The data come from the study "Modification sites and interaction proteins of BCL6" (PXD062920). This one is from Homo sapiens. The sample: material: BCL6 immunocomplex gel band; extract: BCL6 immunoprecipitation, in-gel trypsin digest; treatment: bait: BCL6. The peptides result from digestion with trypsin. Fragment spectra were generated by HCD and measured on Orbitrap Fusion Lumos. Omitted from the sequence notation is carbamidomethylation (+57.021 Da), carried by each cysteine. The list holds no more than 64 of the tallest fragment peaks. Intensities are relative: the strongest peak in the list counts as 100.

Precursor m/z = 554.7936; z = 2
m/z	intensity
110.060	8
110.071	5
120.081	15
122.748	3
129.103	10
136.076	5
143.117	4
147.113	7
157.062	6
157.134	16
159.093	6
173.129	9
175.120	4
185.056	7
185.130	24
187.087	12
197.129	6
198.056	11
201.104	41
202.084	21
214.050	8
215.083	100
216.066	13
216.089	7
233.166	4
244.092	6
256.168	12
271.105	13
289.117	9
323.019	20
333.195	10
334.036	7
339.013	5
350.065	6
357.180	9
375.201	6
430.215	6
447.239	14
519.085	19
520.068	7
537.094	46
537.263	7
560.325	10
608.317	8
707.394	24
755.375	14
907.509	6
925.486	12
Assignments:
147.113 y1
333.195 y2
447.239 y3
560.325 y4
707.394 y5
907.509 y7
202.084 b2
289.117 b3
129.103 y1-H2O
430.215 y3-NH3
185.056 b2-NH3
271.105 b3-H2O
120.081 imm(F)
159.093 imm(W)
Candidate sequences:
1) SNSIFINWK [almost certain]
Mods: none; Molecular formula: C52H77N13O14; Matched intensity: 25%; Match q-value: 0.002; Organism: Homo sapiens; Cleavage: one end was not made by the enzyme